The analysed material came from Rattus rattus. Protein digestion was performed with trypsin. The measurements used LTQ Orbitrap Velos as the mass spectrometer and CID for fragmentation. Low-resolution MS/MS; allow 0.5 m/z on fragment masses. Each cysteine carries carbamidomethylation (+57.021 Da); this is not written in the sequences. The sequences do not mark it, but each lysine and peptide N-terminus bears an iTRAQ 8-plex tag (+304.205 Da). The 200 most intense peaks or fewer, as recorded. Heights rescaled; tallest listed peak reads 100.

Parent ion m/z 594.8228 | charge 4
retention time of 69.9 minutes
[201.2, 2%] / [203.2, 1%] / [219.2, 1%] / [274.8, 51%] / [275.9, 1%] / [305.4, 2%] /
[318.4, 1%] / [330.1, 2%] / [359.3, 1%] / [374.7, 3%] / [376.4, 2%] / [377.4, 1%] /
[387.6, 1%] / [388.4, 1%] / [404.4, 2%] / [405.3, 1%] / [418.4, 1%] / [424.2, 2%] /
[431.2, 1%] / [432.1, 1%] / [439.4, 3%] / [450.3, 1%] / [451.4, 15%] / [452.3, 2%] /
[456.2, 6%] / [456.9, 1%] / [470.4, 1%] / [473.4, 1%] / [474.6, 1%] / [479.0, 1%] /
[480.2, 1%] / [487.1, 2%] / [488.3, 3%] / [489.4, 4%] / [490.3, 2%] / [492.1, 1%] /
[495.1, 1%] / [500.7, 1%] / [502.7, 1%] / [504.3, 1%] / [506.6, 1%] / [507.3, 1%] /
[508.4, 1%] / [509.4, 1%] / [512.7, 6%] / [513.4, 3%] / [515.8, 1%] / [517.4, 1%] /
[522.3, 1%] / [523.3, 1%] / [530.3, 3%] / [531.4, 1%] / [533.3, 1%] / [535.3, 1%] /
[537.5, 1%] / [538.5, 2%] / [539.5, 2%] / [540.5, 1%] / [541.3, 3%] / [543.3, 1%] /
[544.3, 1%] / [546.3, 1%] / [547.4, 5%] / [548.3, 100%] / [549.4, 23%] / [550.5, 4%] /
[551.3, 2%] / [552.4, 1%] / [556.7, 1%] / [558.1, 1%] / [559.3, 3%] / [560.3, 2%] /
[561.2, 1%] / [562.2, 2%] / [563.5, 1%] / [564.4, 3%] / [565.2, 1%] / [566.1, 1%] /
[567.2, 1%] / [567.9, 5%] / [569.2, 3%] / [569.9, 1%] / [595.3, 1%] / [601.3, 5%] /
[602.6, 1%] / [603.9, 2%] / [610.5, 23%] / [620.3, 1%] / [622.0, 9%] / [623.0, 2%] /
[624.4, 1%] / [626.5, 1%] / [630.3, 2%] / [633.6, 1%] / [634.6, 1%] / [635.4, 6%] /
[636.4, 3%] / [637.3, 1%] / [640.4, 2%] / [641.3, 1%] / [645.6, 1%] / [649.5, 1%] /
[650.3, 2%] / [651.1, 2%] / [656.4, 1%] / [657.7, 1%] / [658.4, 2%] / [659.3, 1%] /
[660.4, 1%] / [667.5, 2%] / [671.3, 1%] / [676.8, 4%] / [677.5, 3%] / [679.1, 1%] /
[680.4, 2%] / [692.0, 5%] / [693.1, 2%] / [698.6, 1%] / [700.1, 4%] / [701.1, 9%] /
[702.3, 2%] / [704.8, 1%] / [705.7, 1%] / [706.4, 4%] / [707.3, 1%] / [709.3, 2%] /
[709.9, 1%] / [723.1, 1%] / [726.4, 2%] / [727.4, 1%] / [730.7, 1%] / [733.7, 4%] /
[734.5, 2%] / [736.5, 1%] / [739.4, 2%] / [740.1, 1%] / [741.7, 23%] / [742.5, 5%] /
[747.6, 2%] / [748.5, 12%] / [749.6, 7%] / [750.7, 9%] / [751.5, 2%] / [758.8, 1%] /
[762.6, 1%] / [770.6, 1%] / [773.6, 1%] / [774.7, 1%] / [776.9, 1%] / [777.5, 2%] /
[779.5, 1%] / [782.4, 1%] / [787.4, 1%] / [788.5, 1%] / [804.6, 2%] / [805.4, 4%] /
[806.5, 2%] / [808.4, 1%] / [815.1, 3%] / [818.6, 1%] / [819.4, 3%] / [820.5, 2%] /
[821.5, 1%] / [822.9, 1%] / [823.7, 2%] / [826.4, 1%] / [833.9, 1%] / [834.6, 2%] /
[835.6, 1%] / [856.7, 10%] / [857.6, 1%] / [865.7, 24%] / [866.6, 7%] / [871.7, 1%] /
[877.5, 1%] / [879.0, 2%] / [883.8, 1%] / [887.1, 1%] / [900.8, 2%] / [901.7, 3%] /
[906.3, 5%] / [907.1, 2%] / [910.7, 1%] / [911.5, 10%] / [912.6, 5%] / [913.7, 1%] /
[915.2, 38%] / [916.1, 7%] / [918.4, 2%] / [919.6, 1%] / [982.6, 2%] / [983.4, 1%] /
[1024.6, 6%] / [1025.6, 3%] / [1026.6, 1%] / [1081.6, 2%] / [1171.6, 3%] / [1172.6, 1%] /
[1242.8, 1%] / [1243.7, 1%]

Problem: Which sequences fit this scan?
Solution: VCALYIM[Oxidation]AGTVDDVPK 0.99

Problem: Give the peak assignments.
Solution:
451.4 → y1 +K
548.3 → y2 +P
274.8 → y2 2+
567.9 → y8 2+
733.7 → y11 2+ +IM[Oxidation]A
815.1 → y12 2+ +Y
404.4 → b1 +V
564.4 → b2 +C
635.4 → b3 +A
748.5 → b4 +L
911.5 → b5 +Y
1024.6 → b6 +I
1171.6 → b7 +M[Oxidation]
622.0 → b8 2+ +A
701.1 → b10 2+ +GT
750.7 → b11 2+ +V
865.7 → b13 2+ +DD
915.2 → b14 2+ +V
741.7 → b11-H2O 2+
856.7 → b13-H2O 2+
452.3 → y1 M+1
549.4 → y2 M+1
636.4 → b3 M+1
749.6 → b4 M+1
912.6 → b5 M+1
1025.6 → b6 M+1
1172.6 → b7 M+1

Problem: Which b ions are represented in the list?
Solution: b1, b2, b3, b4, b5, b6, b7, b8, b10, b11, b13 and b14.

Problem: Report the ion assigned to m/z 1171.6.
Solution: The signal at m/z 1171.6 corresponds to b7, namely the first 7 residues (VCALYIM), charge 1+.